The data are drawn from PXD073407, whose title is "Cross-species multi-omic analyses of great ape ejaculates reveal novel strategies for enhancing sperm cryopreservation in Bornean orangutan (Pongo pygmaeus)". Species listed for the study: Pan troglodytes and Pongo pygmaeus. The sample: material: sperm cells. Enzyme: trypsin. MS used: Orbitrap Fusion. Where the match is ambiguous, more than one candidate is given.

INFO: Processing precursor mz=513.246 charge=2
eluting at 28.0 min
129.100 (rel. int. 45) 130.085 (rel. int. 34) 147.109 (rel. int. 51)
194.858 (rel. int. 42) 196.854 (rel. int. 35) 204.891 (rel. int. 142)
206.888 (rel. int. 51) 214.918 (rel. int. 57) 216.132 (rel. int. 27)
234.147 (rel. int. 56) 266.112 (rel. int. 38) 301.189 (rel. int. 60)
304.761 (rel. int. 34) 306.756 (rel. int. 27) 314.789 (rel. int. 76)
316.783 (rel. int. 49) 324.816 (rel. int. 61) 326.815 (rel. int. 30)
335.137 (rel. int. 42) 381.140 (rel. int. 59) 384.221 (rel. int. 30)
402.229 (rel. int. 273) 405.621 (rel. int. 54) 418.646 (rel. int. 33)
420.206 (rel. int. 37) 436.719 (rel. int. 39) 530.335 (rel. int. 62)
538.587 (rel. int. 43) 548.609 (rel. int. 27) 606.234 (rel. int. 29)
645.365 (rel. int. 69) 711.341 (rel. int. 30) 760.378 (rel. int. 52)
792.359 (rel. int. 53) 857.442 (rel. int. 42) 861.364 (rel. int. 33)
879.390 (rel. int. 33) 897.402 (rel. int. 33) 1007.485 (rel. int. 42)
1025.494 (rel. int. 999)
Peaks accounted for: 234.147 [y2 +SK]; 402.229 [y4 +PA]; 530.335 [y5 +K]; 645.365 [y6 +D]; 760.378 [y7 +D]; 857.442 [y8 +P]; 266.112 [b3 +(pyro)-QGP]; 381.140 [b4 +D]; 792.359 [b8]; 879.390 [b9 +S]; 130.085 [y1-NH3]; 216.132 [y2-H2O]; 384.221 [y4-H2O]; 861.364 [b9-H2O]; 1025.494 [precursor]
Likeliest peptide: (pyro)-QGPDDKPASK - confident
Elemental formula: C43H68N12O17 | Calculated monoisotopic mass: 1024.4825 Da | Source protein: AKAP3 isoform 1 (AKAP3, A0A6D2XEQ1) | Position in protein: 228-237